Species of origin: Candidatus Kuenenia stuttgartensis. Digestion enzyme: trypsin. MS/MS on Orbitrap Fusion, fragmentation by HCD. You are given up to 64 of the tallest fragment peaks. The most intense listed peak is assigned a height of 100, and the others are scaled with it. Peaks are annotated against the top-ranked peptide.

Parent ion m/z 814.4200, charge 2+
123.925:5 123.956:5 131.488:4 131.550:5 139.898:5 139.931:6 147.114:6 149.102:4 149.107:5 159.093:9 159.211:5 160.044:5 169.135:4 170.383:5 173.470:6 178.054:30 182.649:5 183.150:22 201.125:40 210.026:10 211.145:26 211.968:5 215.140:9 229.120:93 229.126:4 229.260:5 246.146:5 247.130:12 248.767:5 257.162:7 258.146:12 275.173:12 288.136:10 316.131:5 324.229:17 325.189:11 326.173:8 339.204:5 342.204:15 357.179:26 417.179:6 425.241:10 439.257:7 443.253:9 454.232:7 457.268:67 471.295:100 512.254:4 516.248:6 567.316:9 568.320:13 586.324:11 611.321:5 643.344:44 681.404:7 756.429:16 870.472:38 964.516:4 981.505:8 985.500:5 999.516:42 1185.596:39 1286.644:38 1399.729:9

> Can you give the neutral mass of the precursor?
The expression (m/z − 1.00728) × 2 evaluates to 1626.825 Da.

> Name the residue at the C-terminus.
Lysine, symbol K.

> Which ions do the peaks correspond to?
147.114 is y1, 275.173 is y2, 471.295 is y4, 586.324 is y5, 643.344 is y6, 756.429 is y7, 870.472 is y8, 999.516 is y9, 1185.596 is y10, 1286.644 is y11, 1399.729 is y12, 229.120 is b2, 342.204 is b3, 443.253 is b4, 985.500 is b8, 257.162 is y2-H2O, 258.146 is y2-NH3, 981.505 is y9-H2O, 425.241 is b4-H2O, 611.321 is b5-H2O, 201.125 is a2, 215.140 is internal IT, 288.136 is internal TW, 316.131 is internal WE, 325.189 is internal PVQ, 357.179 is internal ENI, 417.179 is internal TWE, 159.093 is imm(W)

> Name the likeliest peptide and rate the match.
VEITWENIGDPVQK (secure, 99%)